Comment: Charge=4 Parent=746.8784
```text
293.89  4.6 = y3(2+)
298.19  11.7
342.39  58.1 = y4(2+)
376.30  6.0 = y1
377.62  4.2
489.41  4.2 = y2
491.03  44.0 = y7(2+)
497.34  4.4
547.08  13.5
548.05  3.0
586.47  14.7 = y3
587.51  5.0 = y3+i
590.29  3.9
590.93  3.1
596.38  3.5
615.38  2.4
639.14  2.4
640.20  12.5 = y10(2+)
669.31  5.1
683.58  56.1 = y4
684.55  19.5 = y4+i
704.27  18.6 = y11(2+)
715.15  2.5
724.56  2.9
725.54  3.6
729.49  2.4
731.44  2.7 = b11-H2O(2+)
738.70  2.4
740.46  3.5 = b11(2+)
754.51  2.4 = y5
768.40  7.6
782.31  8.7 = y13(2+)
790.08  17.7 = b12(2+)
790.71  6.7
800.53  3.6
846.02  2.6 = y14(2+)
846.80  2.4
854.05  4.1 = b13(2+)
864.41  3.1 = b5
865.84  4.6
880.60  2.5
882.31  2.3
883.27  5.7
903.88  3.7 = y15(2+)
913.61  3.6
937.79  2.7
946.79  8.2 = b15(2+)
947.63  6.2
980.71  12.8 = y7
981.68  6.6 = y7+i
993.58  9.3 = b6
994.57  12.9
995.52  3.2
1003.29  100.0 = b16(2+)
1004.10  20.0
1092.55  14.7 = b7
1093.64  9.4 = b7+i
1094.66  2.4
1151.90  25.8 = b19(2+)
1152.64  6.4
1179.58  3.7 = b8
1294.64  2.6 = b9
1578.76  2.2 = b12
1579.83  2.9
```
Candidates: {"[+229.1629]-C[+57.0215]SEEEEVSDQGVQGQIPEAPPLK[+229.1629]": "99%"}
Molecular formula: C121[13C]8H208N30[15N]2O46S; Monoisotopic mass: 2983.4850 Da; Precursor error: -0.2 ppm; Matched intensity: 74%; Bond coverage: 16 of 22; Protein match: EF-hand calcium-binding domain-containing protein 4B (CRACR2A, Q9BSW2); Position in protein: 494-516; Species: Homo sapiens; Order not fixed by the main ion series: C1-E5, G14-Q15, P17-E18

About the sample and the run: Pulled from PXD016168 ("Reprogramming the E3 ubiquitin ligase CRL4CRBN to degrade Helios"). The sample was taken from Homo sapiens. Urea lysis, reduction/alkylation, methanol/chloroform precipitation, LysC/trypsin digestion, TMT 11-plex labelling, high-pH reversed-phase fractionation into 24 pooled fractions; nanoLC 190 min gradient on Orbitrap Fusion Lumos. Sample conditions: run type: fraction series; strain: Jurkat; material: cells; health: T-cell acute lymphoblastic leukemia cell line; time: 4 hours; tmt channels: vehicle (DMSO) x3, ALV1 1 µM, ALV2 1 µM; fraction: 18. Proteins were proteolysed with trypsin. The instrument in this experiment was Orbitrap Fusion Lumos; ions were fragmented by CID. Fragments were measured at unit resolution, so match them within 0.5 m/z.